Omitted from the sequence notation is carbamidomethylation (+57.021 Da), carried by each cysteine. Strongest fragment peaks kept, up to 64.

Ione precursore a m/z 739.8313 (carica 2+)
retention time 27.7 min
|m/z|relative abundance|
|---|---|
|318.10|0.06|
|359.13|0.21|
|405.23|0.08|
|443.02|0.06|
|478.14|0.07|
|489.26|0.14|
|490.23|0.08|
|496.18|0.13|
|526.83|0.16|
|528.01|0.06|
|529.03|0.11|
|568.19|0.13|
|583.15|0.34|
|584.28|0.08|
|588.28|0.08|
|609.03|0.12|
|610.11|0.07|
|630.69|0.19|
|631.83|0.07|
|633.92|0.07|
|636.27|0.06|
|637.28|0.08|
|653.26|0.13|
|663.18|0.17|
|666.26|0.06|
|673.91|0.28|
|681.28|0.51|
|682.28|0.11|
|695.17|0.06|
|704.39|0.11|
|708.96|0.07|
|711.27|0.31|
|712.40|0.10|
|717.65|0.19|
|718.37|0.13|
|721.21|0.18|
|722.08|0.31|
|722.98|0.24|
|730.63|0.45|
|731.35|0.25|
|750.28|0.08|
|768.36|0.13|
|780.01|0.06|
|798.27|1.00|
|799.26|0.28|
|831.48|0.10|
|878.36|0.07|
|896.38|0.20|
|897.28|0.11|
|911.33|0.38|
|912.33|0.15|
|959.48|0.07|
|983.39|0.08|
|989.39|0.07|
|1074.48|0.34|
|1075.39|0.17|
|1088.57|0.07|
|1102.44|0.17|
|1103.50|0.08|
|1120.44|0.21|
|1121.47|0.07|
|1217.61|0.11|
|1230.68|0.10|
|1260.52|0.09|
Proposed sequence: AFGEYLSQSHPEN
Posterior probability: 0.99
Modifications: none | Monoisotopic mass: 1477.6474 Da | Explained intensity: 68% | Bond coverage: 11 of 12 | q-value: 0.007 | Specificity: one end was not made by the enzyme
Ions assigned: 359.13 -> y_3 | 496.18 -> y_4 | 583.15 -> y_5 | 711.27 -> y_6 | 798.27 -> y_7 | 911.33 -> y_8 | 1074.48 -> y_9 | 1260.52 -> y_11 | 630.69 -> y_11^2 | 704.39 -> y_12^2 | 405.23 -> b_4 | 568.19 -> b_5 | 681.28 -> b_6 | 768.36 -> b_7 | 896.38 -> b_8 | 983.39 -> b_9 | 1120.44 -> b_10 | 1217.61 -> b_11 | 673.91 -> b_12^2 | 478.14 -> y_4-H2O | 663.18 -> b_6-H2O | 750.28 -> b_7-H2O | 878.36 -> b_8-H2O | 1102.44 -> b_10-H2O | 653.26 -> a_6 | 730.63 -> parent-H2O^2 | 584.28 -> y_5+i | 682.28 -> b_6+i | 712.40 -> y_6+i | 799.26 -> y_7+i | 897.28 -> b_8+i | 912.33 -> y_8+i | 1075.39 -> y_9+i | 1121.47 -> b_10+i

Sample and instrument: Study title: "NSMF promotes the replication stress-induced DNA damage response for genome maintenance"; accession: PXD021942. The sample is from Homo sapiens. Sample conditions: strain: HEK293T; material: cell lysate; extract: FLAG-M2 immunoprecipitation, in-gel digest. Enzymatic digestion was performed using trypsin. The spectra come from Orbitrap Fusion Lumos, and fragmentation was by CID. Fragment tolerance: 0.5 m/z.